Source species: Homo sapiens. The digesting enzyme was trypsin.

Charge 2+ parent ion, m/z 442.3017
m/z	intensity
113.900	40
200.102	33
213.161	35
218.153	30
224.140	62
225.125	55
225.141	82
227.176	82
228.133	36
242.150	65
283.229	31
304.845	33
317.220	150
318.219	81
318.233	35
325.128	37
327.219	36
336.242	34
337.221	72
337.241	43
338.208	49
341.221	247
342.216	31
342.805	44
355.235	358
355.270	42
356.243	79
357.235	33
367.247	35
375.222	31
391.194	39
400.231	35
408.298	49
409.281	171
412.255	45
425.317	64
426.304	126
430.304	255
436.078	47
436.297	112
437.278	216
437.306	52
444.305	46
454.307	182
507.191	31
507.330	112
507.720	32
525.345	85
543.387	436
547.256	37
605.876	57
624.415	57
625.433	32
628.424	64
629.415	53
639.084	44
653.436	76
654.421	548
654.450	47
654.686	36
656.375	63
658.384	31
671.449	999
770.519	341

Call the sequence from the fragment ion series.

The precursor appears at m/z 442.3017 with charge 2+; its neutral mass is 882.589 Da.

The y ions, taken from the C-terminus, build up from water plus a proton (19.018):
y2 218.153: +199.135 = possibly A + K (order not shown)
y3 317.220: +99.067 = V
y4 430.304: +113.084 = L/I
y5 543.387: +113.083 = L/I
y6 671.449: +128.062 = Q
y7 770.519: +99.070 = V
Beyond the last y ion, up to the whole peptide (MH+): 113.08 = L/I

Series: b; read from: N-terminus; start: a proton (1.007):
b2 213.161: +212.154 = possibly L/I + V (order not shown)
b3 341.221: +128.060 = Q
b4 454.307: +113.086 = L/I

Partial sequence: LVQLLV(199.135 Da). L stands for leucine or isoleucine, which have the same mass.

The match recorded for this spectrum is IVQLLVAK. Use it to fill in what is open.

199.135 Da is AK, whose residues add up to 199.132.
The peptide's calculated mass is 882.590 Da.

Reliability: firm
Peak annotations:
213.161: b2
218.153: y2
227.176: int. LL
228.133: int. VQ
242.150: int. QL
317.220: y3
341.221: b3
355.235: int. QLL
430.304: y4
436.297: b4-H2O
437.278: b4-NH3
454.307: b4
543.387: y5
654.421: y6-NH3
671.449: y6
770.519: y7